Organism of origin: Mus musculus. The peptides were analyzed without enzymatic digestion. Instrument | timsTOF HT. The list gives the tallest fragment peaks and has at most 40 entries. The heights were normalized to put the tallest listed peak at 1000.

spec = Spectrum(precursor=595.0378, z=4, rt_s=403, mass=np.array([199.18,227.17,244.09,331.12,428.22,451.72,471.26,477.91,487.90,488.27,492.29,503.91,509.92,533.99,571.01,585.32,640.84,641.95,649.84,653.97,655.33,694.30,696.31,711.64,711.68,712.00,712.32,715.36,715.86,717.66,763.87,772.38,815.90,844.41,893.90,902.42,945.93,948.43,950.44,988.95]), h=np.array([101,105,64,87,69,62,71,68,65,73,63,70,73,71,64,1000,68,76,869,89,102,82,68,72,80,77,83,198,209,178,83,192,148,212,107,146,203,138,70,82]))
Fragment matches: y10^2 585.32, y11^2 649.84, y15^2 844.41, y12^2 iso1 715.86, y12^2 715.36, y13^2 772.38, y20^3 717.66, y14^2 815.90, b10 948.43, a2 199.18, y13-NH3^2 763.87, y18^2 988.95, b5 488.27, y11-H2O^2 640.84, y8^2 492.29
Match: IISSSSDGSNMEGESSYSKRKK, probability 90%
PTMs: none; Elemental formula: C96H161N29O39S; Precursor error: -0.3 ppm; Matched intensity: 63%; Cleavages seen: 10 of 21; Neutral mass: 2376.122 Da; Residues the ladder does not order: S6-D7, G13-E14, S15-K22